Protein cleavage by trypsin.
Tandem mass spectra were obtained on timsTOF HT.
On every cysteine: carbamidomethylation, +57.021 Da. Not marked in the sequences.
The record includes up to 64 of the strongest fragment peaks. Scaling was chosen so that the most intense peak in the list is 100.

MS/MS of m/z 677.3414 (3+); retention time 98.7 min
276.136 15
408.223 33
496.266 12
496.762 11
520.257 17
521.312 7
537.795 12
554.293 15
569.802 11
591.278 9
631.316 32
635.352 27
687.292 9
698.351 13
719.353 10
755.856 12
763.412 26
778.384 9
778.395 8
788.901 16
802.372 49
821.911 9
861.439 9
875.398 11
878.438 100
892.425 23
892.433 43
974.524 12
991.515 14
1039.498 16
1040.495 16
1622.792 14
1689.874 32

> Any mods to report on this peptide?
No reportable modification.

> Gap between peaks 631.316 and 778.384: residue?
The interval measures 147.068 and matches phenylalanine (F), residue mass 147.068.

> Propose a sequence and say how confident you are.
FGAIGGGAFNFIDQNIFGGK (confident)

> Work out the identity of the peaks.
b3 (276.14), y4 (408.22), y9^2+ (496.27), y5 (521.31), y10^2+ (569.80), b8 (631.32), y6 (635.35), y14-NH3^2+ (755.86), y7 (763.41), b9 (778.38), b10-NH3 (875.40), y8 (878.44), b10 (892.43), y9 (991.52), b11 (1039.50), b11 13C (1040.50), b16 (1622.79)

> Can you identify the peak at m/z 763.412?
Ion y7 is the peak at m/z 763.412: the last 7 residues (QNIFGGK), charge 1+.